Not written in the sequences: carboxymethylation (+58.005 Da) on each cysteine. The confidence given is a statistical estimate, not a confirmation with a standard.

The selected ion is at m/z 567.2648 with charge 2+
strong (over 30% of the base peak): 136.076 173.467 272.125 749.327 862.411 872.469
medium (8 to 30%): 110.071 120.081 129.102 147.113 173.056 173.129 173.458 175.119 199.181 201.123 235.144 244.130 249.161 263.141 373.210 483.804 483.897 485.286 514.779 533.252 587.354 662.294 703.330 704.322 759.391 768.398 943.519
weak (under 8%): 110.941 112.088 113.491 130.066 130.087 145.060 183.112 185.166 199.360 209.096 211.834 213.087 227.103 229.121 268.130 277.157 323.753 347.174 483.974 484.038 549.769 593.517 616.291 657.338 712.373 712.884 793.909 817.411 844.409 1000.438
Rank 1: DGVLSEWS[Formyl]GR
How sure: 0.85
Precursor error: +0.1 ppm; Explained intensity: 38%; Cleavages seen: 7 of 9; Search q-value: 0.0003; Protein's organism: Homo sapiens; Order not shown by the fragments: D1-G2, S8-G9
Identified fragments: 112.088 immonium R-NH3, 145.060 a2, 173.056 b2, 175.119 y1, 244.130 a3, 272.125 b3, 347.174 y3, 533.252 y4, 662.294 y5, 749.327 y6, 844.409 y7-H2O, 862.411 y7

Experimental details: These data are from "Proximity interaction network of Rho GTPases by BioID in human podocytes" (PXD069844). Sampled organism(s): Homo sapiens. Sample conditions: material: immortalized podocytes, streptavidin pulldown; treatment: BioID bait Cdc42; genotype: wild type. The protease here was trypsin. Acquisition instrument: Orbitrap Fusion.